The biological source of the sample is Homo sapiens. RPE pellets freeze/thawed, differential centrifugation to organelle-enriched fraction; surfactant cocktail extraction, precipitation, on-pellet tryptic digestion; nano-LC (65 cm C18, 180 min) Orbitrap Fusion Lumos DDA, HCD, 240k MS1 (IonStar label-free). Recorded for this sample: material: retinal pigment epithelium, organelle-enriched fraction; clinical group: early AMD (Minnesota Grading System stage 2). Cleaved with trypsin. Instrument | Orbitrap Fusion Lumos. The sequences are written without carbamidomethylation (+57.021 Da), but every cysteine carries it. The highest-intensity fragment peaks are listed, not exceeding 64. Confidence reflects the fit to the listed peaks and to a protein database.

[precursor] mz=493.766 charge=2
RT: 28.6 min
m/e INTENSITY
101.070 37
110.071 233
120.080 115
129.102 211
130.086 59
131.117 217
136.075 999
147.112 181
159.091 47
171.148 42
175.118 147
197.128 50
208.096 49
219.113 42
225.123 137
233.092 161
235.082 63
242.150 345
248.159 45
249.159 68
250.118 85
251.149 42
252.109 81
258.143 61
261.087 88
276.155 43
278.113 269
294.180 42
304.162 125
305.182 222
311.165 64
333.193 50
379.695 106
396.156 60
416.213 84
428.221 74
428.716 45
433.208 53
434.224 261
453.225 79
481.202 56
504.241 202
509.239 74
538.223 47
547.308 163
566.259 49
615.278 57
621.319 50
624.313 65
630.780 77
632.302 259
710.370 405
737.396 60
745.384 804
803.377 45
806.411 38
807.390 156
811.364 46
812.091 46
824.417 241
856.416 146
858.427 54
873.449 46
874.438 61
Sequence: LQLQAEER (very strong, 99%)
Modified residues: none | Explained intensity: 29% | Order not fixed by the main ion series: none
Peak annotations: 101.070 [Q immonium] | 175.118 [y1+] | 225.123 [b2-NH3+] | 242.150 [b2+] | 304.162 [y2+] | 428.221 [y7-H2O++] | 428.716 [y7-NH3++] | 433.208 [y3+] | 504.241 [y4+] | 615.278 [y5-NH3+] | 632.302 [y5+] | 745.384 [y6+] | 856.416 [y7-NH3+] | 873.449 [y7+]
Likely co-fragmented peptide: YNYIEGTK [z=2] - 147.112 [y1+] | 248.159 [y2+] | 278.113 [b2+] | 305.182 [y3+] | 434.224 [y4+] | 547.308 [y5+] | 710.370 [y6+] | 824.417 [y7+]